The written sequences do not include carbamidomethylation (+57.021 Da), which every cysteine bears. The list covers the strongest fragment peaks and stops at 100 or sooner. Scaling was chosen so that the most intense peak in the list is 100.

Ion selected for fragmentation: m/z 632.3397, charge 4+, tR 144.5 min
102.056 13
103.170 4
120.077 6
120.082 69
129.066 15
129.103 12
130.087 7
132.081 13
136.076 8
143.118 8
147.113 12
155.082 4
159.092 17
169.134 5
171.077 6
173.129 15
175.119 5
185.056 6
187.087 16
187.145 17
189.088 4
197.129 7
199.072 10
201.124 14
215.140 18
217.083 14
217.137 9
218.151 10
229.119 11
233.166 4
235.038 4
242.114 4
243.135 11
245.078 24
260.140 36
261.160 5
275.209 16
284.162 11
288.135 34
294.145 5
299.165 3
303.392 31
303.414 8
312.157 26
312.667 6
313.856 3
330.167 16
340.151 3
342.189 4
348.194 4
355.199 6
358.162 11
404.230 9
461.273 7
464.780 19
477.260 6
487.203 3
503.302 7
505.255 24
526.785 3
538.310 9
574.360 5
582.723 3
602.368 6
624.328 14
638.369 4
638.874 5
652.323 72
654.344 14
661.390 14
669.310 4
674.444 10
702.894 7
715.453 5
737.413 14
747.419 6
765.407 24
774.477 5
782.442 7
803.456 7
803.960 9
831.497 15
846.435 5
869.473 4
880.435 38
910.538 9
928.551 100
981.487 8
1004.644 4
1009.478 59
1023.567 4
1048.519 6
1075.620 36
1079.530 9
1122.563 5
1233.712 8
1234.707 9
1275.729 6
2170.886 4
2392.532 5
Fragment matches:
147.113,y1
275.209,y2
461.273,y4
574.360,y5
661.390,y6
774.477,y7
831.497,y8
928.551,y9
464.780,y9^2
1075.620,y10
538.310,y10^2
1275.729,y12
638.369,y12^2
702.894,y13^2
342.189,b3
505.255,b4
652.323,b5
765.407,b6
880.435,b7
1009.478,b8
1122.563,b9
129.103,y1-H2O
130.087,y1-NH3
910.538,y9-H2O
477.260,a4
624.328,a5
737.413,a6
981.487,a8
155.082,internal-PG
173.129,internal-SI-CO
189.088,internal-ES-CO
199.072,internal-ES-H2O
201.124,internal-SI
215.140,internal-EI-CO
217.083,internal-ES
229.119,internal-ID
233.166,internal-FI-CO
243.135,internal-EI
245.078,internal-DE
261.160,internal-FI
312.157,internal-IES-H2O
330.167,internal-IES
340.151,internal-IDE-H2O
348.194,internal-SIF
355.199,internal-PGLS
358.162,internal-IDE
487.203,internal-DEIE
102.056,imm E
120.082,imm F
136.076,imm Y
638.874,y12^2+i
Best match: ARNYFIDEIESIFPGLSLADKK (very strong)
Elemental formula: C116H180N28O35; Intensity explained: 66%; Backbone bonds with an ion: 17 of 21; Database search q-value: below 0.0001; Protein's organism: Drosophila melanogaster; Residues whose order the peaks leave open: A1-N3, S11-I12, A19-D20

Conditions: This one is from Drosophila melanogaster. Peptides were produced with trypsin as the protease. Fragment ions were generated by HCD.